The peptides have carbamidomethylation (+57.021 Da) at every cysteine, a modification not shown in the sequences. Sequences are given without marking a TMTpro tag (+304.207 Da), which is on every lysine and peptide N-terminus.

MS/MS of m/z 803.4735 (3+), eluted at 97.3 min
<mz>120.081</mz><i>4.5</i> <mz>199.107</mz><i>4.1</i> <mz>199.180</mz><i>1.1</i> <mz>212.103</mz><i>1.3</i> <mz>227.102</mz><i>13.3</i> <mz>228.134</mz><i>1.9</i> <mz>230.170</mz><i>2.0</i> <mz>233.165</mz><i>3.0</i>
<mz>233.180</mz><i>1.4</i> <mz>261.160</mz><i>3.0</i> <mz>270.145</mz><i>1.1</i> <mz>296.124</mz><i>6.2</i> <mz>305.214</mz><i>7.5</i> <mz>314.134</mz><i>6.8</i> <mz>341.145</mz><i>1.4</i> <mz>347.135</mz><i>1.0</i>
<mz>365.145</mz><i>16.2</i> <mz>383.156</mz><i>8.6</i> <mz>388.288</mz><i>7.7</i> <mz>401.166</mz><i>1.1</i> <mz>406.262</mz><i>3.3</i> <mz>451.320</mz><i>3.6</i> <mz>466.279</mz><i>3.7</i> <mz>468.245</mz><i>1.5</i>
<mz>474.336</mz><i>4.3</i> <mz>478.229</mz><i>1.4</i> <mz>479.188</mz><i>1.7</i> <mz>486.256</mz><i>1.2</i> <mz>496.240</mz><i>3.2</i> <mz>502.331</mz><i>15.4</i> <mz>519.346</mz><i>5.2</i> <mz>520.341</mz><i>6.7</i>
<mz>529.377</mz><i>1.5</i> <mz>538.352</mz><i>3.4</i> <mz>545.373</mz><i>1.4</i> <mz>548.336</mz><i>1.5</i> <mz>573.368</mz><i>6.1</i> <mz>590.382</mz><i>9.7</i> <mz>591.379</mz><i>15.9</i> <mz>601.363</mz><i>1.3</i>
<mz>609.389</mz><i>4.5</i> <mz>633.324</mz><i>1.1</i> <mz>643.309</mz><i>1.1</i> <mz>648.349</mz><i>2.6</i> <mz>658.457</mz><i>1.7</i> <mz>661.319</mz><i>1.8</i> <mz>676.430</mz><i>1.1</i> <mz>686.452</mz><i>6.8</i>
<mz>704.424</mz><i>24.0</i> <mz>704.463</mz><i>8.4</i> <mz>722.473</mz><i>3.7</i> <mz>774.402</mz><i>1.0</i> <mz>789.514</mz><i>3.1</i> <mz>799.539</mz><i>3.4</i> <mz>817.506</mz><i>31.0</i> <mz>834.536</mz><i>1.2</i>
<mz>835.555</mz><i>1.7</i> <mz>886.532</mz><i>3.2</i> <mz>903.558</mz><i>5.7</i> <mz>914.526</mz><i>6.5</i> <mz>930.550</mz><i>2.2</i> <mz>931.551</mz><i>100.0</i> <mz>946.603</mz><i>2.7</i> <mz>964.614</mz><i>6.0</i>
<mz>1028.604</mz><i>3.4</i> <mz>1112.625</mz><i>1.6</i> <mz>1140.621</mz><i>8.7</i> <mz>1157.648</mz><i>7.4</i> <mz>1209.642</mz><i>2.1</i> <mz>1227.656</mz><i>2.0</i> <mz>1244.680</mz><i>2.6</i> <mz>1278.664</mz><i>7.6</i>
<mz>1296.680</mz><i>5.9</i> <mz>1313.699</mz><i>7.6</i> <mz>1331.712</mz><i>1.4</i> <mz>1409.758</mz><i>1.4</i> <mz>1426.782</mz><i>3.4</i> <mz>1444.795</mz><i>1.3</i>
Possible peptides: unknown
Observed mass: 2407.399 Da

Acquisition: The sample under study is from Rattus norvegicus. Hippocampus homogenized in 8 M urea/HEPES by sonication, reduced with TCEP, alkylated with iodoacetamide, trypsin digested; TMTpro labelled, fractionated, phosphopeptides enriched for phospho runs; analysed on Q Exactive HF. Sample details: material: hippocampus; time: aged (70 weeks old at start); tmt mix: ethanol gavage and water gavage rats; fraction: 16. Protease: trypsin. The spectra were recorded on Q Exactive HF.